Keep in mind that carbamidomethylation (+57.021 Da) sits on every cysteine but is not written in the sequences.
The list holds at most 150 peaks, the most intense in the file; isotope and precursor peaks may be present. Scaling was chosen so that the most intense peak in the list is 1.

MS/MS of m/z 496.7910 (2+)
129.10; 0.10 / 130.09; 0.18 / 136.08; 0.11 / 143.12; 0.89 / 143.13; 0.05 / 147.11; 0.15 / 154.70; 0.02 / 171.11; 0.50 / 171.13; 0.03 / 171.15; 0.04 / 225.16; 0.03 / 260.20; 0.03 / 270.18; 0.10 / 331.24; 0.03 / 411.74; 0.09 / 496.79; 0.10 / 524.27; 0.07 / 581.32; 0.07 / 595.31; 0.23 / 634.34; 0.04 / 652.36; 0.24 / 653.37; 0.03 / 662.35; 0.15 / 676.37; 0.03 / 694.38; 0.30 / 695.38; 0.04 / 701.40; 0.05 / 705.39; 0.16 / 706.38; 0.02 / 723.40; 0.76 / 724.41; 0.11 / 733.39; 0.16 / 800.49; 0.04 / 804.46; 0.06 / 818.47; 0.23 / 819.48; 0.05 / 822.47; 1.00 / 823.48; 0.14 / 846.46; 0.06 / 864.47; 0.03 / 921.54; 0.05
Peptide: AVVAAVEALK plus a sodium ion in place of a proton (+21.982 Da), site not determined
ID confidence: probable, 90%
Observed mass: 991.567 Da
Labelled peaks: 822.47 [y8], 143.12 [a2], 723.40 [y7], 171.11 [b2], 652.36 [y6], 818.47 [a9], 130.09 [y1-NH3], 733.39 [b8], 705.39 [y7-H2O], 662.35 [b7], 147.11 [y1], 823.48 [y8 iso1], 724.41 [y7 iso1], 270.18 [b3], 496.79 [prec 2+], 129.10 [y1-H2O], 411.74 [y8 2+], 581.32 [y5], 804.46 [y8-H2O], 846.46 [b9], 819.48 [a9 iso1], 921.54 [y9], 653.37 [y6 iso1], 331.24 [y3], 260.20 [y2], 706.38 [y7-NH3]

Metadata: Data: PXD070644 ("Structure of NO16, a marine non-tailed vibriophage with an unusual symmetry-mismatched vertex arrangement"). The study's record names Vibrio anguillarum and Elsinorevirus NO16. Sample details: material: SDS-PAGE gel band (60 kDa) of purified phage preparation; extract: in-gel trypsin digestion. Enzyme: trypsin. MS2 spectra: HCD, acquired on Orbitrap Exploris 240.